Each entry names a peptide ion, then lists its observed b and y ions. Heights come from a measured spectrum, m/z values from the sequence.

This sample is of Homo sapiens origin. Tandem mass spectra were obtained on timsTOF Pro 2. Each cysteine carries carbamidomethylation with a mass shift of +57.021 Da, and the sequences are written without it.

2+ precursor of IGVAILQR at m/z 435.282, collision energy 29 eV
```
peak 303.178 57.1 [y2]
peak 416.262 52.5 [y3]
peak 529.346 35.4 [y4]
peak 600.383 100.0 [y5]
peak 699.451 52.5 [y6]
peak 756.473 85.4 [y7]
```

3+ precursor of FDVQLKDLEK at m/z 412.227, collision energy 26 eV
```
peak 362.171 53.4 [b3]
peak 437.256 66.8 [y7++]
peak 486.790 89.3 [y8++]
peak 504.266 24.2 [y4]
peak 544.303 72.2 [y9++]
peak 632.361 63.2 [y5]
peak 745.445 100.0 [y6]
peak 846.436 37.2 [b7]
peak 873.504 39.5 [y7]
```

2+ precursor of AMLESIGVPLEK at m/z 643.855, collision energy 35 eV
```
peak 203.085 13.0 [b2]
peak 276.155 23.5 [y2]
peak 316.169 18.4 [b3]
peak 389.239 12.5 [y3]
peak 445.212 19.8 [b4]
peak 486.292 100.0 [y4]
peak 532.244 25.5 [b5]
peak 585.361 8.4 [y5]
peak 642.382 73.0 [y6]
peak 645.328 3.6 [b6]
peak 702.349 12.2 [b7]
peak 755.466 28.3 [y7]
peak 801.417 18.7 [b8]
peak 842.498 43.1 [y8]
peak 971.541 19.9 [y9]
peak 1084.625 26.8 [y10]
```

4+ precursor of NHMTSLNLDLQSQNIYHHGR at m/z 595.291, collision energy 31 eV
```
peak 369.199 30.8 [y3]
peak 383.150 19.4 [b3]
peak 399.682 50.1 [b7++]
peak 456.224 36.2 [b8++]
peak 484.197 18.7 [b4]
peak 506.258 39.5 [y4]
peak 512.757 34.2 [y8++]
peak 556.273 29.1 [y9++]
peak 570.279 41.8 [b10++]
peak 571.229 38.7 [b5]
peak 620.302 32.2 [y10++]
peak 669.322 23.8 [y5]
peak 676.845 33.6 [y11++]
peak 684.313 40.5 [b6]
peak 734.358 100.0 [y12++]
peak 782.406 49.5 [y6]
peak 798.356 27.9 [b7]
peak 847.922 28.9 [y14++]
peak 896.449 10.6 [y7]
peak 911.440 26.3 [b8]
peak 1024.507 14.5 [y8]
peak 1026.467 16.7 [b9]
peak 1111.539 25.5 [y9]
```

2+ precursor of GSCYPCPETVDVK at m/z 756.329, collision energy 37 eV
```
peak 246.181 73.5 [y2]
peak 305.091 87.0 [b3]
peak 361.208 31.4 [y3]
peak 460.277 28.2 [y4]
peak 468.155 32.6 [b4]
peak 561.324 11.8 [y5]
peak 565.208 38.0 [b5]
peak 787.420 95.5 [y7]
peak 947.450 48.6 [y8]
peak 1044.503 100.0 [y9]
```

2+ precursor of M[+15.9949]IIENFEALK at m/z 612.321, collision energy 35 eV
```
peak 260.197 26.3 [y2]
peak 261.127 19.5 [b2]
peak 331.234 47.6 [y3]
peak 374.211 58.4 [b3]
peak 460.277 23.4 [y4]
peak 503.253 2.1 [b4]
peak 607.345 46.9 [y5]
peak 617.296 22.1 [b5]
peak 721.388 100.0 [y6]
peak 850.430 65.6 [y7]
peak 893.407 18.9 [b7]
peak 963.515 22.1 [y8]
peak 964.444 23.1 [b8]
peak 1076.599 24.8 [y9]
```

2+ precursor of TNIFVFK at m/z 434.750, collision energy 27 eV
```
peak 294.181 100.0 [y2]
peak 329.182 83.8 [b3]
peak 393.250 91.6 [y3]
peak 540.318 57.5 [y4]
peak 575.319 18.0 [b5]
peak 653.402 94.0 [y5]
peak 767.445 62.9 [y6]
```

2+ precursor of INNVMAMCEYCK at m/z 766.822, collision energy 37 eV
```
peak 228.134 33.9 [b2]
peak 307.143 57.0 [y2]
peak 342.177 100.0 [b3]
peak 441.246 41.3 [b4]
peak 470.207 59.1 [y3]
peak 572.286 39.9 [b5]
peak 599.249 51.0 [y4]
peak 643.323 17.8 [b6]
peak 759.280 17.8 [y5]
peak 890.320 36.7 [y6]
peak 961.358 44.8 [y7]
peak 1063.437 30.8 [b9]
peak 1092.398 27.6 [y8]
peak 1191.467 20.3 [y9]
peak 1419.552 30.8 [y11]
```

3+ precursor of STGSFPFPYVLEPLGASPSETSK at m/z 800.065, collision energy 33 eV
```
peak 480.209 66.7 [b5]
peak 537.277 86.3 [y11++]
peak 577.262 57.1 [b6]
peak 601.799 75.8 [y12++]
peak 648.320 50.0 [y6]
peak 724.330 55.1 [b7]
peak 735.352 53.5 [y7]
peak 806.389 100.0 [y8]
peak 837.933 87.4 [y16++]
peak 863.411 47.5 [y9]
peak 959.993 58.1 [y18++]
peak 984.446 33.8 [b9]
peak 1073.547 56.6 [y11]
peak 1083.515 50.5 [b10]
peak 1196.599 54.5 [b11]
peak 1202.590 37.4 [y12]
peak 1325.641 44.4 [b12]
```

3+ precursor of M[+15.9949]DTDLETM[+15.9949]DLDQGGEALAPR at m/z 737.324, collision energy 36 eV
```
peak 272.172 51.2 [y2]
peak 343.209 59.1 [y3]
peak 364.117 50.0 [b3]
peak 456.293 52.0 [y4]
peak 479.144 55.2 [b4]
peak 507.254 68.3 [y10++]
peak 527.330 45.2 [y5]
peak 592.228 36.9 [b5]
peak 656.373 100.0 [y6]
peak 713.394 34.1 [y7]
peak 721.271 87.7 [b6]
peak 745.351 60.3 [y14++]
peak 770.416 37.3 [y8]
peak 898.474 49.2 [y9]
peak 969.354 23.8 [b8]
peak 1013.501 43.7 [y10]
peak 1084.381 46.4 [b9]
peak 1241.612 40.9 [y12]
peak 1312.492 38.5 [b11]
```

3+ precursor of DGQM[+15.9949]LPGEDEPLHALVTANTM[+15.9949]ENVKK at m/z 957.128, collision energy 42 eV
```
peak 448.150 100.0 [b4]
peak 561.234 72.2 [b5]
peak 658.286 40.8 [b6]
peak 682.366 54.1 [y12++]
peak 786.414 36.5 [y14++]
peak 810.372 75.3 [b15++]
peak 865.445 10.6 [y7]
peak 956.004 43.1 [y17++]
peak 979.488 60.0 [y8]
peak 1151.573 32.5 [y10]
peak 1155.076 64.7 [y21++]
peak 1211.618 41.2 [y22++]
peak 1285.135 50.6 [y23++]
peak 1377.676 41.2 [y25++]
```

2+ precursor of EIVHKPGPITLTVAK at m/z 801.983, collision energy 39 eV
```
peak 479.261 36.4 [b4]
peak 607.356 100.0 [b5]
peak 996.609 47.2 [y10]
peak 1124.704 48.0 [y11]
peak 1261.763 23.6 [y12]
```